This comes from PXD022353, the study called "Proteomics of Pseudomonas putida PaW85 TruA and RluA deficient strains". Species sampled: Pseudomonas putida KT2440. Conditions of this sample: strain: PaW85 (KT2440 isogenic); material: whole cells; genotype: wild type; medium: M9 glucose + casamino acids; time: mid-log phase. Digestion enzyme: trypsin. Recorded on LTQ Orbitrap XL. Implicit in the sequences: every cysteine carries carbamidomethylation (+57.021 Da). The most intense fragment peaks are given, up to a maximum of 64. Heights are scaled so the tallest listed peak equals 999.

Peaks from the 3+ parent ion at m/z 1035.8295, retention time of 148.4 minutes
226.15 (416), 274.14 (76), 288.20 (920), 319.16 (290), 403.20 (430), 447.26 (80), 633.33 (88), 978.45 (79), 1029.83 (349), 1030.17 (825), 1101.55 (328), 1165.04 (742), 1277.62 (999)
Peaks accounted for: 319.16: y3, 447.26: y4, 633.33: y5, 1101.55: y9, 978.45: y18²⁺, 1165.04: y21²⁺, 1277.62: y23²⁺, 274.14: b3, 403.20: b4-H2O, 1029.83: precursor-H2O³⁺, 1030.17: precursor-NH3³⁺, 226.15: int(PK)
Candidates, best first:
- TATFMPKPLYGDNGSGMHVHMSIWKDGK - 45%
- TATFMPKPLYGDNGSGMHVHMSLWKDGK - 45%
Precursor neutral mass: 3104.467 Da